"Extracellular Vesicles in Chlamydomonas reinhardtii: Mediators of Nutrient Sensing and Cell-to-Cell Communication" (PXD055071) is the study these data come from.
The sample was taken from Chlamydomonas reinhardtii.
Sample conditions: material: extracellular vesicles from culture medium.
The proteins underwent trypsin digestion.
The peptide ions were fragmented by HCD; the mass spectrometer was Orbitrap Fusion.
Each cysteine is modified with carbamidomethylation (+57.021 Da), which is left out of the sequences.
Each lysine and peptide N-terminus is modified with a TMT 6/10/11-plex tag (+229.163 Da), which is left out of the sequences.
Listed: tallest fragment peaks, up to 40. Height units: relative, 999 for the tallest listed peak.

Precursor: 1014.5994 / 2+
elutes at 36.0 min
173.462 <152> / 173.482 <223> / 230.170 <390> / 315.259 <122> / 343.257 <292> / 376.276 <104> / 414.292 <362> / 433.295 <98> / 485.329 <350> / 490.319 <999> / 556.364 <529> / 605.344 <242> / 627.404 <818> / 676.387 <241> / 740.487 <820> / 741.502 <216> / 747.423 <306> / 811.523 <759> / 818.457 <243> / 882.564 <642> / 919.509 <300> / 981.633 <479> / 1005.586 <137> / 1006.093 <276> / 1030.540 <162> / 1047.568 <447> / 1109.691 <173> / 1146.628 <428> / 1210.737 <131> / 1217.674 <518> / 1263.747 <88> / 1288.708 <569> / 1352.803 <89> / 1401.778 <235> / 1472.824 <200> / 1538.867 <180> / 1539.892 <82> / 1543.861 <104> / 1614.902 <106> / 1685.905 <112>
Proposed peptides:
1. LAAAALAAVQTAAADGGK - 99%
Precursor error: +3.0 ppm
Matched intensity: 94%
Order not shown by the fragments: none
Marked peaks:
  230.170 whole tag
  315.259 a1
  343.257 b1
  376.276 y1
  414.292 b2
  433.295 y2
  485.329 b3
  490.319 y3
  556.364 b4
  605.344 y4
  627.404 b5
  676.387 y5
  740.487 b6
  747.423 y6
  811.523 b7
  818.457 y7
  882.564 b8
  919.509 y8
  981.633 b9
  1005.586 prec-18^2
  1006.093 prec-17^2
  1030.540 y9-17
  1047.568 y9
  1109.691 b10
  1146.628 y10
  1210.737 b11
  1217.674 y11
  1263.747 b12-18
  1288.708 y12
  1352.803 b13
  1401.778 y13
  1472.824 y14
  1538.867 b15
  1543.861 y15
  1614.902 y16